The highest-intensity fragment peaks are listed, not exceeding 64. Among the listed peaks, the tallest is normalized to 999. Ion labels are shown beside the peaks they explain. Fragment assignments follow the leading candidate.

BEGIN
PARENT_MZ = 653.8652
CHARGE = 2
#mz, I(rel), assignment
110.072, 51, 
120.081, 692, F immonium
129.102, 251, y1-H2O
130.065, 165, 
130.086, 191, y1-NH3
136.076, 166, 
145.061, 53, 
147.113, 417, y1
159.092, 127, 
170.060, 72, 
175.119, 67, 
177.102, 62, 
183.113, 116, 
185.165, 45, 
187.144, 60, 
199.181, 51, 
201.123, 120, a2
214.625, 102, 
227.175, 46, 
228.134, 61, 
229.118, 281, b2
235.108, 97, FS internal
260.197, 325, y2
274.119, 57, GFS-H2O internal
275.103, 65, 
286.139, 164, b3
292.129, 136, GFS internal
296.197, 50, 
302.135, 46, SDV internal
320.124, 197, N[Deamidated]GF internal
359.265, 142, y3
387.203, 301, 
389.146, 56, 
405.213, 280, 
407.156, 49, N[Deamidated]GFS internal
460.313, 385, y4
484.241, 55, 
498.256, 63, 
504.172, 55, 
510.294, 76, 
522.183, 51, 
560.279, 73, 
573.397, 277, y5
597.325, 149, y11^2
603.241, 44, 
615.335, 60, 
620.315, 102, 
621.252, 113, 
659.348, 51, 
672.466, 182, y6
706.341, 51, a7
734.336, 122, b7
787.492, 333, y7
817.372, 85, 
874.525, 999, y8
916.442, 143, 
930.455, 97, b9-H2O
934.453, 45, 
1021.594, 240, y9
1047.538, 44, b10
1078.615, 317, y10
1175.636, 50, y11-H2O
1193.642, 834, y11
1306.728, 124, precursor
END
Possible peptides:
- LN[Deamidated]GFSDVITVIK (prob. 0.99)
Modified residues: deamidation on N2 | Calculated mass: 1305.7180 Da | Matched intensity: 71% | Backbone bonds with an ion: 11 of 11 | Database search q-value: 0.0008

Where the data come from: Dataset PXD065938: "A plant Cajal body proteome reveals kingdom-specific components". Derived from Nicotiana benthamiana. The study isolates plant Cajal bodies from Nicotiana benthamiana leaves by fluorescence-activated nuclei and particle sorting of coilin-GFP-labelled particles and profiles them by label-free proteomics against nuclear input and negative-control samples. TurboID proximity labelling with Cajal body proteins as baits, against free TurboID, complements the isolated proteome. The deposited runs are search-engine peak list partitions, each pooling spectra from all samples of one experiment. Sample details: material: leaf; extract: streptavidin-enriched biotinylated proteins; treatment: biotin labelling; method: Q Exactive HF, top7; pooled peak list. The enzyme used for digestion was trypsin. These are deconvoluted peaks, so an ion of higher charge, the precursor included, can appear at its 1+ m/z.